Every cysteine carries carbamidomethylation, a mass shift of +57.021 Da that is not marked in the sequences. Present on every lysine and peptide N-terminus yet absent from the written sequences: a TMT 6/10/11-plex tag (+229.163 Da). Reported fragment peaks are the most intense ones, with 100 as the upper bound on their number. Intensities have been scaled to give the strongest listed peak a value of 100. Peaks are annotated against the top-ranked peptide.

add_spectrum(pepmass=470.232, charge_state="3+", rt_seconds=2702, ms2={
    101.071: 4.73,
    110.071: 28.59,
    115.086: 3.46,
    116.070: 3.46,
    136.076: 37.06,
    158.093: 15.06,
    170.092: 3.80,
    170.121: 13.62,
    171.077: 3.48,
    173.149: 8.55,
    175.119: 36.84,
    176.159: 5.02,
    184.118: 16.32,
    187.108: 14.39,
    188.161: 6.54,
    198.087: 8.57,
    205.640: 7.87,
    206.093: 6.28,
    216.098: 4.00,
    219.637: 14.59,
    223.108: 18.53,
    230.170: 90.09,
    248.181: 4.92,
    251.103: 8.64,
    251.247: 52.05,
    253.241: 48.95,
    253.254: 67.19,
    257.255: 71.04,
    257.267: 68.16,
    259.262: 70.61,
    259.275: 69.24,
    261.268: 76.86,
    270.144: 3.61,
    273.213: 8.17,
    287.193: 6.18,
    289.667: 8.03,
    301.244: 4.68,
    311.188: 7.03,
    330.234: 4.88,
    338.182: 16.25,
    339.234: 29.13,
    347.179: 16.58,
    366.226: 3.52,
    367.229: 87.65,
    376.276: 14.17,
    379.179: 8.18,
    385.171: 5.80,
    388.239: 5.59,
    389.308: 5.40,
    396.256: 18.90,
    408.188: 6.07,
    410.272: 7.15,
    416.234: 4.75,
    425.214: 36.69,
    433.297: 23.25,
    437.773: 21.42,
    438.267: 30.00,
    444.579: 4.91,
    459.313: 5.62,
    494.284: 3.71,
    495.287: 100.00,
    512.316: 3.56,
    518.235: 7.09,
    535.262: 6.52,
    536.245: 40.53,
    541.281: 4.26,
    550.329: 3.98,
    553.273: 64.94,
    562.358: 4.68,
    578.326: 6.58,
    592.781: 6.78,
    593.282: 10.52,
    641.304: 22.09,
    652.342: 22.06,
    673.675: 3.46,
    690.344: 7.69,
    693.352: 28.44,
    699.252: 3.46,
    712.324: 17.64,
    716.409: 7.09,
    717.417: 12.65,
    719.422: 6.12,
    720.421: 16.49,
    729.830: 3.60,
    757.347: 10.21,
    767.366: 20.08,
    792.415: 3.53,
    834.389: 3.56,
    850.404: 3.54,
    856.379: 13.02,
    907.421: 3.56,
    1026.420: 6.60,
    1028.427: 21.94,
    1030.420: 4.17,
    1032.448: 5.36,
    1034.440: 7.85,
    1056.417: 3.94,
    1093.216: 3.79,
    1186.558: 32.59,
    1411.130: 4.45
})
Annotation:
175.119 → y(1) +R
338.182 → y(2) +Y
425.214 → y(3) +S
553.273 → y(4) +Q
652.342 → y(5) +V
767.366 → y(6) +D
367.229 → b(1) +H
184.118 → b(1)^2+
438.267 → b(2) +A
219.637 → b(2)^2+
495.287 → b(3) +G
757.347 → b(5) +M[+15.9949]D
379.179 → b(5)^2+
158.093 → y(1)-NH3
408.188 → y(3)-NH3
535.262 → y(4)-H2O
536.245 → y(4)-NH3
850.404 → y(7)-CH4SO
907.421 → y(8)-CH4SO
578.326 → b(4)-CH4SO
693.352 → b(5)-CH4SO
792.415 → b(6)-CH4SO
339.234 → a(1)
410.272 → a(2)
101.071 → imm(Q)
110.071 → imm(H)
136.076 → imm(Y)
230.170 → cleaved tag
Peptide candidates:
1. HAGM[+15.9949]DVQSYR (almost certain, 99%)
Modifications: oxidation on M4 | Elemental formula: C56[13C]4H94N17[15N]O19S | Matched intensity: 42% | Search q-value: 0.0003 | Organism: Mytilus galloprovincialis | Order taken from the database: none

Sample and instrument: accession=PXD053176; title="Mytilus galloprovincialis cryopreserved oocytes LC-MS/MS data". The specimen is from Mytilus galloprovincialis. Sample conditions: material: oocytes; multiplexed conditions: seawater control, DMSO 1.5 M, ethylene glycol 1.5 M, each cryoprotectant with flash freezing or monitored slow freezing; fraction: 3. The proteins were cleaved with trypsin. Acquisition was done on LTQ Orbitrap Elite.